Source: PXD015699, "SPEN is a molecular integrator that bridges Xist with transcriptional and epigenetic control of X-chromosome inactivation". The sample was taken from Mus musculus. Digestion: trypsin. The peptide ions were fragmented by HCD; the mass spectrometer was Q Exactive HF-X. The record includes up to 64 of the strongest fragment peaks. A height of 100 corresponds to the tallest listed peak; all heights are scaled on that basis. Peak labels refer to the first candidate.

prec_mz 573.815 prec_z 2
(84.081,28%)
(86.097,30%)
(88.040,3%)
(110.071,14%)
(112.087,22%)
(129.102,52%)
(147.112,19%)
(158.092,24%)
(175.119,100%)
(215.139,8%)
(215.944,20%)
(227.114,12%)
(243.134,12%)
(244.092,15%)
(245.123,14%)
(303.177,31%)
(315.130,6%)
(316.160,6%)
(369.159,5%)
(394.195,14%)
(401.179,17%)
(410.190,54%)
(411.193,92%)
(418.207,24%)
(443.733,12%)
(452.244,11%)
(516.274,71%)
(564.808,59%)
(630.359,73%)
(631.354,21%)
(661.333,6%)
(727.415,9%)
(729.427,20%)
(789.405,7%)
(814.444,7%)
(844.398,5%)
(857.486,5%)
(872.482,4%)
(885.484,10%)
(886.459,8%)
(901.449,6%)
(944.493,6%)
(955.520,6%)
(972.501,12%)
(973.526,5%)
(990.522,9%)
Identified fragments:
175.12 y1
630.36 y6
516.27 y5-17
564.81 prec-18(2+)
86.10 Imm-L/I
158.09 y1-17
418.21 b4
112.09 Imm-R-17
729.43 y7
401.18 b4-17
244.09 b3-18
245.12 y2-17
972.50 b10
885.48 b9
727.42 b7
814.44 b8
955.52 y9-17
316.16 y3-17
857.49 a9
Hits:
#1 SSSRVPLSASR | almost certain
Calculated monoisotopic mass: 1145.6153 Da
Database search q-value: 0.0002
Source protein: Kinesin-like protein KIFC1 (Kifc1, Q9QWT9)
Location: 26-36
Protein's organism: Mus musculus
Residues whose order the peaks leave open: S1-R4, P6-L7